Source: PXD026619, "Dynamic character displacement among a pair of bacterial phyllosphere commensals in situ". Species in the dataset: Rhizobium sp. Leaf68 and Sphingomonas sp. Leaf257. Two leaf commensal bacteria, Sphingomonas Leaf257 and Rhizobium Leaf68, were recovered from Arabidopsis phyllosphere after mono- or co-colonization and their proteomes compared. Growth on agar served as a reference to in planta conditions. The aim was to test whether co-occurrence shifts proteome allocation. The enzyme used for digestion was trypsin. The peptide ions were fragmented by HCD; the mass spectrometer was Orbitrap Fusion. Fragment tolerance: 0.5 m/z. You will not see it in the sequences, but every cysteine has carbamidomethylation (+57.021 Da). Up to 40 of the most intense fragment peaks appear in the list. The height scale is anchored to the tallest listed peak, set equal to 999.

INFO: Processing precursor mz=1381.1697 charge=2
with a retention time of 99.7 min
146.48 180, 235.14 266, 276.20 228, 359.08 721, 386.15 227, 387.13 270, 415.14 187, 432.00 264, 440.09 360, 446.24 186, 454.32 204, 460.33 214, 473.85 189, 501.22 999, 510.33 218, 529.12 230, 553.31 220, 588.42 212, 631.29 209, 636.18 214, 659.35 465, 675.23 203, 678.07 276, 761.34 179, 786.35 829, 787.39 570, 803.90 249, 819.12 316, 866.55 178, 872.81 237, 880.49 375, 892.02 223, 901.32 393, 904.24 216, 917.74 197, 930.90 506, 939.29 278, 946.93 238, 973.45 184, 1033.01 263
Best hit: NMITGAAQMDGAILVVSSTDGPMPQTR - 90%
Formula: C114H193N33O40S3 | Bonds covered: 8 of 26 | Protein: Elongation factor Tu (tuf, A0A147J9N6) | Protein positions: 92-118 | Neutral mass: 2760.325 Da
Fragment annotation:
276.20 y2
359.08 b3
386.15 y3-18
387.13 y3-17
460.33 b4
501.22 y4
588.42 b6
631.29 a7
659.35 b7
786.35 y7
901.32 y8